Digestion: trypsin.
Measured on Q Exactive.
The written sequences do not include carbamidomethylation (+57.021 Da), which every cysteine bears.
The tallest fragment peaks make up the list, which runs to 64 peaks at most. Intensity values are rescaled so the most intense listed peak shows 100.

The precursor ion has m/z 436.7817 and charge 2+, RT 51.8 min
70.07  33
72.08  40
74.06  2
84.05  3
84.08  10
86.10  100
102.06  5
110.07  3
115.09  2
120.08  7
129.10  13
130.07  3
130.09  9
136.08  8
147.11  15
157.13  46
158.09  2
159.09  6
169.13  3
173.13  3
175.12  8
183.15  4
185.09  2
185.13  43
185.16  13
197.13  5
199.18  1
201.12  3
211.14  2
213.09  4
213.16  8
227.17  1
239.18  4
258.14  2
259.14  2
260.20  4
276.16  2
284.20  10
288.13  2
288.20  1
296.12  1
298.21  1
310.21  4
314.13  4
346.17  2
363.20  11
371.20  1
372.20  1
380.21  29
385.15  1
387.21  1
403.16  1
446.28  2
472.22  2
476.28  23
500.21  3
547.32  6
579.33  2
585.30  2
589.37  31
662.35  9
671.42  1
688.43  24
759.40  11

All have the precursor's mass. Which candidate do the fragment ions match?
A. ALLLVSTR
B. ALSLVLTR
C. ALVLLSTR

Final answer: C, ALVLLSTR.

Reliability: almost certain, 99%
Identified fragments: Imm-V 72.08 | Imm-T 74.06 | Imm-L/I 86.10 | a2 157.13 | y1-NH3 158.09 | int. LS-CO 173.13 | y1 175.12 | b2 185.13 | int. LV-CO 185.16 | int. LL-CO 199.18 | int. LS 201.12 | int. LV 213.16 | int. LL 227.17 | y2-NH3 259.14 | y2 276.16 | b3 284.20 | y3-NH3 346.17 | y3 363.20 | y4 476.28 | y5 589.37 | y6 688.43
Further peaks fit a co-eluting peptide: LPDTWLK (2+), giving y1 147.11 | b2 211.14 | y2 260.20 | y3 446.28 | y4 547.32 | y5 662.35 | y6 759.40